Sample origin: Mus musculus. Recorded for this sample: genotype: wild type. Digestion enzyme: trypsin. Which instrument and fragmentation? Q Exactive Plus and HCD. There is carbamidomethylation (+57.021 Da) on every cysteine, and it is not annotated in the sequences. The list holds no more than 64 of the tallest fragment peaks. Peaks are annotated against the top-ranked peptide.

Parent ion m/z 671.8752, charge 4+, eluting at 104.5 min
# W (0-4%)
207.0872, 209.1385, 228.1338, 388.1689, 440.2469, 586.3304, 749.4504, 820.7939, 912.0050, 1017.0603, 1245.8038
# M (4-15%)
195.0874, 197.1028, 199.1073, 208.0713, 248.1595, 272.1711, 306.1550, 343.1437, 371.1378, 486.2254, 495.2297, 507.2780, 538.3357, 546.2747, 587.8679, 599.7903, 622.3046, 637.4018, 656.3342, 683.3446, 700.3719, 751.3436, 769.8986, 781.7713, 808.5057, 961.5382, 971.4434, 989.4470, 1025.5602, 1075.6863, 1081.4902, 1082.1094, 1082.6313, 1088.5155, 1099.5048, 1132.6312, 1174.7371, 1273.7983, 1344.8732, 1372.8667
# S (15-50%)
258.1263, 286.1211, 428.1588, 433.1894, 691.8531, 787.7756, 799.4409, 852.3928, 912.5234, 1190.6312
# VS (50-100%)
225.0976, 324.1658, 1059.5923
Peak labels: a(2) at 197.1028, internal-PT at 199.1073, b(2)-H2O at 207.0872, b(2) at 225.0976, internal-QV at 228.1338, y(2) at 248.1595, b(3)-H2O at 306.1550, b(3) at 324.1658, internal-PTLQ at 440.2469, y(9)-H2O++ at 486.2254, y(9)++ at 495.2297, y(5) at 507.2780, y(6) at 622.3046, y(13)-NH3++ at 691.8531, y(13)++ at 700.3719, b(14)++ at 749.4504, y(7) at 751.3436, y(22)+++ at 787.7756, y(23)+++ at 820.7939, y(8) at 852.3928, y(17)++ at 912.0050, y(18)++ at 961.5382, y(9)-H2O at 971.4434, y(9) at 989.4470, y(19)-NH3++ at 1017.0603, y(19)++ at 1025.5602, y(20)++ at 1082.1094, y(10) at 1088.5155, y(21)++ at 1132.6312
Suggested sequence: SHVPTLQVLRPGLVVVHTEDGTTTK
ID confidence: 99%
Mods: none
Theoretical neutral mass: 2683.4657 Da
Intensity explained: 48%
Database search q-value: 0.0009
Protein match: ATP synthase F(1) complex subunit delta, mitochondrial (Atp5f1d, Q9D3D9)
Protein's organism: Mus musculus
Measured neutral mass: 2683.472 Da
Termini: one end was not made by the enzyme
Stretches of unproven order: S1-H2, L9-G12, L13-V14, G21-T23, T24-K25